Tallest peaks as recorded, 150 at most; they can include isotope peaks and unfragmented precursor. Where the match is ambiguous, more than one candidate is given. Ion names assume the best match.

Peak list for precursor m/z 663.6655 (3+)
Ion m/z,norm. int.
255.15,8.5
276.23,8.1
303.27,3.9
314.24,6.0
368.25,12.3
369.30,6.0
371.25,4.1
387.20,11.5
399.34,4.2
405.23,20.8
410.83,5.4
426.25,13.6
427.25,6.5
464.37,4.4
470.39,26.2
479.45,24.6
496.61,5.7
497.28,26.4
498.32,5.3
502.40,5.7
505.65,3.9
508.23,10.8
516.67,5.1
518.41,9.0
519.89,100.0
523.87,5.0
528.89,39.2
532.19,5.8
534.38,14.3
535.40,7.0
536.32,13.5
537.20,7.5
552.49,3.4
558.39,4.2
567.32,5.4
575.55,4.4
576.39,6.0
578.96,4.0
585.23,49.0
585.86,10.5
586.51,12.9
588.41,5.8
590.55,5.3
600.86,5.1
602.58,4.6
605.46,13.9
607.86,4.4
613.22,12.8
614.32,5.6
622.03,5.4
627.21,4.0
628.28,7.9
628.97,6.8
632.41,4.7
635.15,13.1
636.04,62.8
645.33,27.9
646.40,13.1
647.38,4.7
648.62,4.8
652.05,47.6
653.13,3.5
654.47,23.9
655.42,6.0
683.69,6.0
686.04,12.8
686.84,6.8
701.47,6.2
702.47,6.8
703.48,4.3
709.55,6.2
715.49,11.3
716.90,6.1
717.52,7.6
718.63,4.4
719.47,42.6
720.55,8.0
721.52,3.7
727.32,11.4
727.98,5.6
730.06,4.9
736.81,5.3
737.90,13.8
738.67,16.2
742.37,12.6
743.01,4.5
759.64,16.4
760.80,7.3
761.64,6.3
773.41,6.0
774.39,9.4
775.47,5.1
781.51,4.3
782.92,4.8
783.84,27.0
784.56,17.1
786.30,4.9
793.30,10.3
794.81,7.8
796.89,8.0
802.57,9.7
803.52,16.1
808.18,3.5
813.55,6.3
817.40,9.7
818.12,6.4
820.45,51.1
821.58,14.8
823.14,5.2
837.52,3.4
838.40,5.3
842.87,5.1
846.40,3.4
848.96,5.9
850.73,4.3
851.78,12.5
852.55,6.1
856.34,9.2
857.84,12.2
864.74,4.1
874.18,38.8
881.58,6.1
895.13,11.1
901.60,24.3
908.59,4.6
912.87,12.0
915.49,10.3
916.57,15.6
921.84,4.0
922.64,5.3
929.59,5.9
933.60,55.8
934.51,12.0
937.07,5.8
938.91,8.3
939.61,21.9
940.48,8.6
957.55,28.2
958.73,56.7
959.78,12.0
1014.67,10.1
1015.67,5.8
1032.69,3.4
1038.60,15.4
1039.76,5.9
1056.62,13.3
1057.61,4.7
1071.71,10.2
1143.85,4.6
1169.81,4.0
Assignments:
- y2+, 276.23
- y3+, 405.23
- b4+, 426.25
- b9-H2O++, 470.39
- b9++, 479.45
- b5+, 497.28
- b5+ isotope, 498.32
- y4+, 518.41
- b10-H2O++, 519.89
- b10++, 528.89
- b11++, 585.23
- y5+, 605.46
- b12++, 636.04
- y6+, 719.47
- y6+ isotope, 720.55
- y7+, 820.45
- y7+ isotope, 821.58
- y8-NH3+, 916.57
- y8+, 933.60
- y8+ isotope, 934.51
- b9+, 957.55
- y9+, 1032.69
- b10-H2O+, 1038.60
- b10-H2O+ isotope, 1039.76
- b10+, 1056.62
- b10+ isotope, 1057.61
Best match: (+26)-VGDQAPDFTVLTNSLEEK
Chance of being right: 85%
Modified residues: an acetaldehyde adduct on the N-terminus
Calculated mass: 1987.9739 Da
Share of listed intensity explained: 38%
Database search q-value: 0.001
Protein: Thiol peroxidase (tpx, P80864)
Measured neutral mass: 1987.975 Da
Order taken from the database: V1-Q4, P6-T9, E17-K18

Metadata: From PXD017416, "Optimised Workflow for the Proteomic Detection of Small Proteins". The material is from Bacillus subtilis subsp. subtilis str. 168. Experimental condition: strain: 168 trp+; material: cells; extract: trypsin digest; method: LTQ Orbitrap Elite, CID. Digestion: trypsin. Note that fragmentation was by CID. Expect fragment mass errors of up to 0.5 m/z.